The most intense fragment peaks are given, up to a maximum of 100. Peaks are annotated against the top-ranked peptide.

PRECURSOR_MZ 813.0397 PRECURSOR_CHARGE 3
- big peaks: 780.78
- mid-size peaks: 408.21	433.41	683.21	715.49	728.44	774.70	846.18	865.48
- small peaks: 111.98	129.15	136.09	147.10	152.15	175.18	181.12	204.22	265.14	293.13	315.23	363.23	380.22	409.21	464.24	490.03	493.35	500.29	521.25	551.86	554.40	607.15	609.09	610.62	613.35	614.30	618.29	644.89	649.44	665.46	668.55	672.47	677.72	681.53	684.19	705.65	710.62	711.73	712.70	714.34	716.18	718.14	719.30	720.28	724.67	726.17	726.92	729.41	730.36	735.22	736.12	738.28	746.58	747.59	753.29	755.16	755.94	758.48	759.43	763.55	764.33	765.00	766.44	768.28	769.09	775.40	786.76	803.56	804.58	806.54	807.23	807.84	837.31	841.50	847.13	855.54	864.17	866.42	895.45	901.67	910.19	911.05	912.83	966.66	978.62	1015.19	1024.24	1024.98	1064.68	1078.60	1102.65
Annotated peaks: 175.18 -> y1, 265.14 -> a2, 293.13 -> b2, 363.23 -> y3, 380.22 -> a3, 408.21 -> b3, 409.21 -> b3 isotope, 433.41 -> y7^2+, 500.29 -> y4, 521.25 -> b4, 613.35 -> y5, 614.30 -> y5 isotope, 649.44 -> b5, 681.53 -> b11-H3PO4^2+, 683.21 -> y11^2+ or y17-H3PO4^3+, 728.44 -> y6, 729.41 -> y6 isotope, 780.78 -> precursor-H3PO4^3+, 806.54 -> b13-H3PO4^2+, 846.18 -> y14-H3PO4^2+, 864.17 -> b14-H3PO4^2+, 865.48 -> y7, 866.42 -> y7 isotope, 910.19 -> y15-H3PO4^2+, 978.62 -> y8
Likeliest peptide: YEDIKS[Phospho]KEEQELHDIHSTR
Estimated confidence: 0.99
Modified residues: phosphorylation on S6 | Chemical formula: C100H158N29O40P | Calculated monoisotopic mass: 2436.0958 Da

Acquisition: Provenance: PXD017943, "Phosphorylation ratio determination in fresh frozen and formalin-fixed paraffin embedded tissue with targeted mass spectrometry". Species: Homo sapiens. Sample details: material: fresh frozen brain tissue; clinical group: normal brain. Spectra from Orbitrap Fusion Lumos. Fragments were measured at unit resolution, so match them within 0.5 m/z.